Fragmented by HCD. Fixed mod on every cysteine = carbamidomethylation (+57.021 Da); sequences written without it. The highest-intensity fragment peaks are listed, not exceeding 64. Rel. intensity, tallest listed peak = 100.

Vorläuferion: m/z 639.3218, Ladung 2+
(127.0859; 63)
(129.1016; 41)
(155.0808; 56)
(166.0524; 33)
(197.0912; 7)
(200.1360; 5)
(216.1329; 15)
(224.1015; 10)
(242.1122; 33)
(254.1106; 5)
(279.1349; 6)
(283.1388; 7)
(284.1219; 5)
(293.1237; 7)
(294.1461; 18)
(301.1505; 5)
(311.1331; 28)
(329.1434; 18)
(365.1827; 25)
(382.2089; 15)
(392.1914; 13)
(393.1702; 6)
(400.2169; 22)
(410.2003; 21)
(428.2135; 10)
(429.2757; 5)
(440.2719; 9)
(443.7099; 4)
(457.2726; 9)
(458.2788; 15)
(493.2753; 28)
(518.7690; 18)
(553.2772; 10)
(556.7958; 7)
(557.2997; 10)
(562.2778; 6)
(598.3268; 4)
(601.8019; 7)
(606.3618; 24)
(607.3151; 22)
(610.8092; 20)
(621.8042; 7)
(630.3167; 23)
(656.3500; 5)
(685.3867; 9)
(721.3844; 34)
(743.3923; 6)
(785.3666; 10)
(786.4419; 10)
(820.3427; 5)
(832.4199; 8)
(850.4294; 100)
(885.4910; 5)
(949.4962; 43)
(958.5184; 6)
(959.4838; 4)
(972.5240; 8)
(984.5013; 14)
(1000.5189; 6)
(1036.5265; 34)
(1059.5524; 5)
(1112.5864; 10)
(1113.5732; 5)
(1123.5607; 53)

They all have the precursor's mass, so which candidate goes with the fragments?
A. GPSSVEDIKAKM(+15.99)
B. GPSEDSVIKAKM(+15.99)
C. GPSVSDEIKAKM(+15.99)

Best fit: A

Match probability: 99%
Marked peaks:
127.0859  a2
155.0808  b2
166.0524  y1
200.1360  int(KA)
224.1015  b3-H2O
242.1122  b3
294.1461  y2
301.1505  a4
311.1331  b4-H2O
329.1434  b4
365.1827  y3
400.2169  a5
410.2003  b5-H2O
428.2135  b5
429.2757  y4-CH4SO
493.2753  y4
518.7690  y9++
553.2772  y10-H2O++
556.7958  b11++
562.2778  y10++
601.8019  y11-H2O++
606.3618  y5
610.8092  y11++
630.3167  prec-H2O++
721.3844  y6
785.3666  b8
832.4199  y7-H2O
850.4294  y7
949.4962  y8
972.5240  y9-CH4SO
984.5013  b10
1036.5265  y9
1112.5864  b11
1123.5607  y10